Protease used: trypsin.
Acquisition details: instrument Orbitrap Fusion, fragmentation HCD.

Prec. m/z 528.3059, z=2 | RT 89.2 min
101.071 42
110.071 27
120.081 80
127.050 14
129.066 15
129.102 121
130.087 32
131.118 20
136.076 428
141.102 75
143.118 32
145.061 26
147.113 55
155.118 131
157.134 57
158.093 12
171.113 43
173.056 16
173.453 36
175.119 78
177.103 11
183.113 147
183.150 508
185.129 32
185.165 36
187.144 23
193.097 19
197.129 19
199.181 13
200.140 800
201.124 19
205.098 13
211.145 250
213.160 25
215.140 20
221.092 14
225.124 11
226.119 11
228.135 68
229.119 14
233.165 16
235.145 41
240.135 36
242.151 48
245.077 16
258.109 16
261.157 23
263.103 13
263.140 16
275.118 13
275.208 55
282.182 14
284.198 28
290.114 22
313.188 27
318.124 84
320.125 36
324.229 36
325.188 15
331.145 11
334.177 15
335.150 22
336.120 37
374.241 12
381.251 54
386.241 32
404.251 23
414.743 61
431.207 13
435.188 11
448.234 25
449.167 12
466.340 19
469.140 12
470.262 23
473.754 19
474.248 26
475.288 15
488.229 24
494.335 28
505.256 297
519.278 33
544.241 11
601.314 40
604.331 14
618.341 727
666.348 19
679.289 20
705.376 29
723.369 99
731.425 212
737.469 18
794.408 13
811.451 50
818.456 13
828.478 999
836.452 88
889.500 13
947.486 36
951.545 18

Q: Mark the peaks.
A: [(175.12, "y(1) +R"), (335.15, "y(2) +C[Carbamidomethyl]"), (448.23, "y(3) +I"), (505.26, "y(4) +G"), (618.34, "y(5) +L"), (731.43, "y(6) +I"), (828.48, "y(7) +P"), (414.74, "y(7)(2+)"), (228.14, "b(2) +NI"), (325.19, "b(3) +P"), (158.09, "y(1)-NH3"), (318.12, "y(2)-NH3"), (431.21, "y(3)-NH3"), (488.23, "y(4)-NH3"), (601.31, "y(5)-NH3"), (811.45, "y(7)-NH3"), (200.14, "a(2)"), (143.12, "internal-LG-CO"), (171.11, "internal-LG"), (183.15, "internal-IP-CO"), (211.15, "internal-IP"), (284.20, "internal-ILG"), (324.23, "internal-IPI"), (331.15, "internal-GIC[Carbamidomethyl]"), (381.25, "internal-PILG"), (494.34, "internal-PILGI")]

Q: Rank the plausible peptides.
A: NIPILGIC[Carbamidomethyl]R, very likely, 85%; alternatively NIPIIGIC[Carbamidomethyl]R, long shot, 10%

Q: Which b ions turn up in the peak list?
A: b2 and b3.

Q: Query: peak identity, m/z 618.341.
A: The peak at m/z 618.341 belongs to y(5), i.e. the last 5 residues (LGICR), charge 1+.

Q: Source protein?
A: Peptidase C26 (HMPREF0397_1539, D5REA4), residues 109 to 117.